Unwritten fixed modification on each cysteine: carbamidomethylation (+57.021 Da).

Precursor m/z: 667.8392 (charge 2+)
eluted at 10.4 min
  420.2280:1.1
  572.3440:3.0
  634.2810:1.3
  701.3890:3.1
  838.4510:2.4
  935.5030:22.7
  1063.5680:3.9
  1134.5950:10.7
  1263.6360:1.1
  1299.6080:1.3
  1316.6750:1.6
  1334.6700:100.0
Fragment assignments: 1334.67 = precursor, 935.50 = y8, 1134.60 = y11, 1063.57 = y10, 701.39 = y6, 572.34 = y5, 838.45 = y7, 634.28 = b7, 1263.64 = y12
Candidate peptides:
#1 AEAGAPHEGVLQR (confident, 99%)
Modifications: none | Formula: C56H91N19O19 | Matched intensity: 97% | From protein: Major facilitator superfamily (MFS) profile domain-containing protein (PDIGIT_LOCUS10525, A0A9W4XMV5) | Protein's organism: Periconia digitata | Precursor neutral mass: 1333.664 Da | Residues whose order the peaks leave open: G4-A5, G9-R13

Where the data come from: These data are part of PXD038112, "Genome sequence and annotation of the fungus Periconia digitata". The analysed material came from Periconia digitata. Enzymatic digestion was performed using trypsin. Spectra were acquired on timsTOF Pro.